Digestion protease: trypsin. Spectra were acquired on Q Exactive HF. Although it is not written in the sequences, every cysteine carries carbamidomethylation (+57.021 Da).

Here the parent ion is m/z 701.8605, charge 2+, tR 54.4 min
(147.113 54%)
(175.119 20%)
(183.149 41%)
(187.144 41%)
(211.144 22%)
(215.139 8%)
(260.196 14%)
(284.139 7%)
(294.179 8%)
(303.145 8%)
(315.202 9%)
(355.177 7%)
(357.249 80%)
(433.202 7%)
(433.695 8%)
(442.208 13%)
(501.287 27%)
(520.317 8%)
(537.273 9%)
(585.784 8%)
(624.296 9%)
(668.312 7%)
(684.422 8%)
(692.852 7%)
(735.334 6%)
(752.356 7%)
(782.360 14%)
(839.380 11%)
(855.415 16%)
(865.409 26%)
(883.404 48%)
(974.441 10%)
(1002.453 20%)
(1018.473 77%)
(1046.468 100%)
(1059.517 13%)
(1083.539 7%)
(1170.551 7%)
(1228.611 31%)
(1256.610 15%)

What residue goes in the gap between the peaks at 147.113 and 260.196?
The distance between the peaks is 113.083, which fits the residue mass of leucine or isoleucine (L/I), 113.084.

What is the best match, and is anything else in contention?
YRGQYNTYPIK
Match confidence: very high
Also possible: none

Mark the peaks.
1046.468 b8, 357.249 y3, 1018.473 a8, 147.113 y1, 883.404 b7, 183.149 internal PI-CO, 1228.611 a10, 865.409 b7-H2O, 211.144 internal PI, 855.415 a7, 1256.610 b10, 782.360 b6, 260.196 y2, 442.208 b7 2+, 520.317 y4, 433.695 b7-NH3 2+, 303.145 b2-NH3, 433.202 b7-H2O 2+, 1083.539 y9, 668.312 b5, 692.852 precursor-H2O 2+